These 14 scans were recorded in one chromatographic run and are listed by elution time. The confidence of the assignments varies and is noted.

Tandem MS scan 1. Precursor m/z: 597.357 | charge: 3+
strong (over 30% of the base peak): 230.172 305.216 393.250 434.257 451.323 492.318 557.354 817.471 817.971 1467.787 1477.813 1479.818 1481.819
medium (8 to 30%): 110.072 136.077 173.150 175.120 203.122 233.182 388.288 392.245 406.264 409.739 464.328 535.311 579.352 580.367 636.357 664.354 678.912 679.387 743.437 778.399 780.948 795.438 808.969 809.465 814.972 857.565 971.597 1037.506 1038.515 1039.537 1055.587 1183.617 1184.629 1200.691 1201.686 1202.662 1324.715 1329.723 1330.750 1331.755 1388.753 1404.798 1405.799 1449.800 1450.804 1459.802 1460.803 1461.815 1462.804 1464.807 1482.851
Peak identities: {"y1": 451.323, "y2": 580.367, "y6++": 678.912, "b1": 434.257, "b2": 535.311, "b3": 664.354, "b4": 778.399, "a1": 406.264, "a3": 636.357, "intact tag": 305.216}
Likeliest peptide: [+304.2071]-ETENK[+304.2071]EK[+304.2071]
Match probability: 90%
Modifications: a TMTpro tag on the N-terminus, a TMTpro tag on K5 and a TMTpro tag on K7 | Backbone bonds with an ion: 6 of 6

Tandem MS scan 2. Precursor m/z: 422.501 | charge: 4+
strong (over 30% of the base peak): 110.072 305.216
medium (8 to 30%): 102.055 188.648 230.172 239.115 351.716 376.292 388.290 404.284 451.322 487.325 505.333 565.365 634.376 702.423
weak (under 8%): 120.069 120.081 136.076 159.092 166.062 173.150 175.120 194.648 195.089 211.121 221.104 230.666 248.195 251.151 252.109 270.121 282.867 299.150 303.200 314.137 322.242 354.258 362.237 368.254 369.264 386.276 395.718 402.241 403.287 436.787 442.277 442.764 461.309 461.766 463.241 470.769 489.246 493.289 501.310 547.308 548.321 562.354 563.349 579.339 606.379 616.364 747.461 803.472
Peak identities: {"y1": 451.322, "y2": 565.365, "y3": 702.423, "y3++": 351.716, "y4": 803.472, "y4++": 402.241, "y5++": 470.769, "b1": 404.284, "b2": 505.333, "b3": 634.376, "b4": 747.461, "b5++": 442.764, "b6++": 493.289, "y5-H2O++": 461.766, "b2-H2O": 487.325, "b3-H2O": 616.364, "a1": 376.292, "a3": 606.379, "HT-CO internal": 211.121, "HT-H2O internal": 221.104, "HT internal": 239.115, "IH internal": 251.151, "HN internal": 252.109, "Imm-E": 102.055, "Imm-H": 110.072, "intact tag": 305.216}
Likeliest peptide: [+304.2071]-VTEIHTHNK[+304.2071]
Match probability: 99%
Modifications: a TMTpro tag on the N-terminus and a TMTpro tag on K9 | Backbone bonds with an ion: 8 of 8

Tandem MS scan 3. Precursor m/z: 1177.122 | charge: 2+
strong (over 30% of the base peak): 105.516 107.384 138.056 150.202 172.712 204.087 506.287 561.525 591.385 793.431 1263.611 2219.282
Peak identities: {"y13": 1263.611, "b2": 506.287, "b5": 793.431, "a3": 591.385}
Likeliest peptide: [+304.2071]-SNISSPVTPTAASSSSTTPTR
Match probability: 60%

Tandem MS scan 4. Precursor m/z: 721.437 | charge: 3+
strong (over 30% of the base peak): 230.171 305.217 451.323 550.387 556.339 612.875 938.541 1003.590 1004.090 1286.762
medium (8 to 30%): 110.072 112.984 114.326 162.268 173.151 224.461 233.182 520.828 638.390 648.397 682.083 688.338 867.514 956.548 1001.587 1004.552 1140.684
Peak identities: {"y1": 451.323, "y2": 550.387, "y5": 867.514, "y6": 938.541, "b5++": 556.339, "b6++": 612.875, "b7++": 648.397, "intact tag": 305.217}
Likeliest peptide: [+304.2071]-SK[+304.2071]ESAIASTEVK[+304.2071]
Match probability: 90%
Modifications: a TMTpro tag on the N-terminus, a TMTpro tag on K2 and a TMTpro tag on K12 | Backbone bonds with an ion: 5 of 11

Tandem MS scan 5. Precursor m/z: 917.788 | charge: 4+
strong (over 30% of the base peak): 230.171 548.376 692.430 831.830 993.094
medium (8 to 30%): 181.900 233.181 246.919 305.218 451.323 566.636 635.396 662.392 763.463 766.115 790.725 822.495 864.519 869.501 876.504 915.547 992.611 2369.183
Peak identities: {"y1": 451.323, "y2": 548.376, "y4": 692.430, "y5": 763.463, "y6": 864.519, "b12+++": 766.115, "PMQSK[+304.2071] internal": 876.504, "intact tag": 305.218}
Likeliest peptide: [+304.2071]-ELEK[+304.2071]PMQSK[+304.2071]PQSPVIQATAGSPK[+304.2071]
Match probability: 90%
Modifications: a TMTpro tag on the N-terminus, a TMTpro tag on K4, a TMTpro tag on K9 and a TMTpro tag on K23 | Backbone bonds with an ion: 6 of 22

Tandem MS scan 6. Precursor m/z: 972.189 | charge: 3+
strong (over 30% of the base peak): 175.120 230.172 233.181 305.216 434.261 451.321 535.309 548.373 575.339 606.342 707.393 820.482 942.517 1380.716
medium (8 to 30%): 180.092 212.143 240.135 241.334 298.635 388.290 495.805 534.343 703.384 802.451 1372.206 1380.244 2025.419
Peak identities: {"y1": 175.120, "y4": 575.339, "y5": 703.384, "y8": 942.517, "b1": 434.261, "b2": 535.309, "b3": 606.342, "b4": 707.393, "b5": 820.482, "PAA internal": 240.135, "intact tag": 305.216}
Likeliest peptide: [+304.2071]-ETATLNC[+57.0215]QSSGSK[+304.2071]PAAQLTWR
Match probability: 90%
Modifications: a TMTpro tag on the N-terminus, carbamidomethylation on C7 and a TMTpro tag on K13 | Backbone bonds with an ion: 9 of 20

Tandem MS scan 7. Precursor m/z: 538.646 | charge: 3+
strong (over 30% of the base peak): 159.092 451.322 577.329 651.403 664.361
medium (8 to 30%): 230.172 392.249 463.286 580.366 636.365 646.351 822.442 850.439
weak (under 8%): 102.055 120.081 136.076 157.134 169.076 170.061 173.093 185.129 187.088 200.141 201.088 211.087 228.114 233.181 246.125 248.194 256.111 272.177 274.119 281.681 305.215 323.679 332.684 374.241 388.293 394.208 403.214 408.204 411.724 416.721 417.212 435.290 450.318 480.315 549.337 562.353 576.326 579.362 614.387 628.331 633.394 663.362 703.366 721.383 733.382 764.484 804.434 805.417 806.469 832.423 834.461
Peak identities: {"y1": 451.322, "y2": 580.366, "y3": 651.403, "y4": 764.484, "y7++": 576.326, "b1": 392.249, "b2": 463.286, "b3": 577.329, "b4": 664.361, "b5": 850.439, "y2-H2O": 562.353, "y2-H2O++": 281.681, "y3-H2O": 633.394, "b4-H2O": 646.351, "b5-H2O": 832.423, "a2": 435.290, "a3": 549.337, "a4": 636.365, "a5": 822.442, "LA-CO internal": 157.134, "AE-CO internal": 173.093, "LA internal": 185.129, "AE internal": 201.088, "SW-CO internal": 246.125, "SW-H2O internal": 256.111, "SW internal": 274.119, "Imm-E": 102.055, "Imm-W": 159.092, "intact tag": 305.215}
Likeliest peptide: [+304.2071]-SANSWLAEK[+304.2071]
Match probability: 99%
Modifications: a TMTpro tag on the N-terminus and a TMTpro tag on K9 | Backbone bonds with an ion: 8 of 8

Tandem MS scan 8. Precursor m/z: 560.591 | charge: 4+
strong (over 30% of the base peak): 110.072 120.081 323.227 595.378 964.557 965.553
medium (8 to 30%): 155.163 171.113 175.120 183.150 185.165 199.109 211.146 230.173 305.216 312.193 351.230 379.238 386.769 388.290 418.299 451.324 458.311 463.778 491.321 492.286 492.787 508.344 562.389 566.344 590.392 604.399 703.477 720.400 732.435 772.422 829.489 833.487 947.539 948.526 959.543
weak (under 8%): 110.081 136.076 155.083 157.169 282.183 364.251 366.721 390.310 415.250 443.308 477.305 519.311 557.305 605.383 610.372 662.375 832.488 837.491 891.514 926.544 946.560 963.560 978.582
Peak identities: {"y1": 451.324, "y2": 508.344, "y3": 595.378, "y4": 732.435, "y4++": 366.721, "y5": 829.489, "y5++": 415.250, "y6": 926.544, "y6++": 463.778, "y7++": 492.286, "y2-NH3": 491.321, "y7-H2O": 965.553, "Imm-H": 110.072, "intact tag": 305.216, "y7++ iso1": 492.787}
Likeliest peptide: [+304.2071]-TPLVSVLLEGPPHSGK[+304.2071]
Match probability: 90%
Modifications: a TMTpro tag on the N-terminus and a TMTpro tag on K16 | Backbone bonds with an ion: 7 of 15

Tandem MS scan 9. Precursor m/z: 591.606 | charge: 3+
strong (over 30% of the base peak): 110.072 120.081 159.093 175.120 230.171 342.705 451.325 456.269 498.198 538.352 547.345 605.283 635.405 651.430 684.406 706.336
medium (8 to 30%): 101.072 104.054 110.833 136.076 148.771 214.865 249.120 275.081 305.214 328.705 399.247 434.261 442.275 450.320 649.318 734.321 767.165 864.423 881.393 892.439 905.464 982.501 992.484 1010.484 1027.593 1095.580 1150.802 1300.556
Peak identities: {"y1": 175.120, "y5": 605.283, "y6": 734.321, "y7": 881.393, "b3": 649.318, "b4": 706.336, "Imm-F": 120.081, "Imm-W": 159.093, "intact tag": 305.214}
Likeliest peptide: [+304.2071]-NDDGWFEGVC[+57.0215]NR
Match probability: 99%
Modifications: a TMTpro tag on the N-terminus and carbamidomethylation on C10 | Backbone bonds with an ion: 6 of 11

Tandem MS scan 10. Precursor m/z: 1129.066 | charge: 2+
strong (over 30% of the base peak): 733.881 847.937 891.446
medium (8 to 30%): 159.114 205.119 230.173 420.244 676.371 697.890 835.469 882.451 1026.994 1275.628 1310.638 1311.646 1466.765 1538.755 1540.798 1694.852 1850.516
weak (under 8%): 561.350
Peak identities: {"y2": 205.119, "b1": 420.244, "b9++": 676.371, "b10": 1466.765, "b10++": 733.881, "b12": 1694.852, "b12++": 847.937, "b13++": 891.446, "b16++": 1026.994, "b4-NH3": 835.469, "b13-H2O++": 882.451}
Likeliest peptide: [+304.2071]-DLYRPLSSDDLDSVGDSV
Match probability: 90%
Modifications: a TMTpro tag on the N-terminus | Backbone bonds with an ion: 6 of 17

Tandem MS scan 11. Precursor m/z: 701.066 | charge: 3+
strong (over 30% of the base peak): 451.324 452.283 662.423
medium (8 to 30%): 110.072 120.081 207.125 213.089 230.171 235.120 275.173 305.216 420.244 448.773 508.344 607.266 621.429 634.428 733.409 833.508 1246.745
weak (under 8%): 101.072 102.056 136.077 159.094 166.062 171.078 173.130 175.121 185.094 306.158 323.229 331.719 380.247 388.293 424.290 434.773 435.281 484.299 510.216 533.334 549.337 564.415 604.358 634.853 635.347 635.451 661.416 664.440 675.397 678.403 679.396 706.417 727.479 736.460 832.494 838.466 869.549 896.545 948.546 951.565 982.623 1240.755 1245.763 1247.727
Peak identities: {"y1": 451.324, "y2": 508.344, "y3": 621.429, "y4": 736.460, "y5": 833.508, "y6": 948.546, "b1": 452.283, "b2": 549.337, "b3": 662.423, "b5": 896.545, "b5++": 448.773, "b6++": 484.299, "b8++": 634.853, "a1": 424.290, "a3": 634.428, "DP-CO internal": 185.094, "PH-CO internal": 207.125, "DP internal": 213.089, "PH internal": 235.120, "PHA internal": 306.158, "HAWD internal": 510.216, "PHAWD internal": 607.266, "Imm-H": 110.072, "Imm-F": 120.081, "Imm-W": 159.094, "intact tag": 305.216}
Likeliest peptide: [+304.2071]-FPLPHAWDPDIGK[+304.2071]
Match probability: 99%
Modifications: a TMTpro tag on the N-terminus and a TMTpro tag on K13 | Backbone bonds with an ion: 11 of 12

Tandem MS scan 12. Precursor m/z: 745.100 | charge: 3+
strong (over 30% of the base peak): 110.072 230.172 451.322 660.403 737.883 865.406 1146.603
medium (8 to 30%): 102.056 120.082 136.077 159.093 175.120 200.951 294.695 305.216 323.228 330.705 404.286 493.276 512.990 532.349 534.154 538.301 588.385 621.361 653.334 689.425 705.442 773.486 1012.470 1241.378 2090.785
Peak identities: {"y1": 451.322, "y2": 588.385, "y2++": 294.695, "y3": 689.425, "b1": 404.286, "b2": 532.349, "b3": 660.403, "b4": 773.486, "b7": 1146.603, "Imm-E": 102.056, "Imm-H": 110.072, "intact tag": 305.216}
Likeliest peptide: [+304.2071]-VQQLEEDIVSVTHK[+304.2071]
Match probability: 99%
Modifications: a TMTpro tag on the N-terminus and a TMTpro tag on K14 | Backbone bonds with an ion: 8 of 13

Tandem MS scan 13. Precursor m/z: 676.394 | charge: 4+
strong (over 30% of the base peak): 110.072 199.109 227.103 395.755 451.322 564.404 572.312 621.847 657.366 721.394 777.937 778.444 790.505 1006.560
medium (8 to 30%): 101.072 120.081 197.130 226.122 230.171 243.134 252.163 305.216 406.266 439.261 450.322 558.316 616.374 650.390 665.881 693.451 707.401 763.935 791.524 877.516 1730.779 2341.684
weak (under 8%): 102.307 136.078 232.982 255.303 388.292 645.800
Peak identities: {"y1": 451.322, "y2": 564.404, "y3": 693.451, "y4": 790.505, "y4++": 395.755, "b1": 406.266, "b3": 650.390, "b4": 778.444, "b5": 877.516, "b6": 1006.560, "b7++": 572.312, "b8++": 621.847, "b9++": 657.366, "b10++": 721.394, "b11++": 777.937, "PE-CO internal": 199.109, "PE internal": 227.103, "EL internal": 243.134, "Imm-Q": 101.072, "Imm-H": 110.072, "Imm-F": 120.081, "intact tag": 305.216}
Likeliest peptide: [+304.2071]-TPFQVEHVAQLLTGSPELK[+304.2071]
Match probability: 99%
Modifications: a TMTpro tag on the N-terminus and a TMTpro tag on K19 | Backbone bonds with an ion: 14 of 18

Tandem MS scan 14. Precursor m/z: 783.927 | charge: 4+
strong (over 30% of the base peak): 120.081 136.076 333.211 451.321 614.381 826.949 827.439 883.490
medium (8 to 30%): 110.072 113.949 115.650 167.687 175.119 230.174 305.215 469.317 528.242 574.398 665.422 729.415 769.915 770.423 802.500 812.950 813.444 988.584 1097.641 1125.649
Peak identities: {"y1": 451.321, "y2": 614.381, "y3": 729.415, "b3": 574.398, "b5": 802.500, "b6": 988.584, "b7": 1125.649, "b11++": 769.915, "b12++": 826.949, "b13++": 883.490, "PTTNN internal": 528.242, "Imm-H": 110.072, "Imm-F": 120.081, "Imm-Y": 136.076, "intact tag": 305.215, "b11++ iso1": 770.423}
Likeliest peptide: [+304.2071]-VGLVEWHPTTNNILFSAGYDYK[+304.2071]
Match probability: 90%
Modifications: a TMTpro tag on the N-terminus and a TMTpro tag on K22 | Backbone bonds with an ion: 10 of 21

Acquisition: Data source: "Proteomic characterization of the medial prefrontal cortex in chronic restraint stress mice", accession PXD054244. Sample: Mus musculus. The sample: material: medial prefrontal cortex. The peptides result from digestion with trypsin. Instrument of acquisition: Orbitrap Fusion Lumos.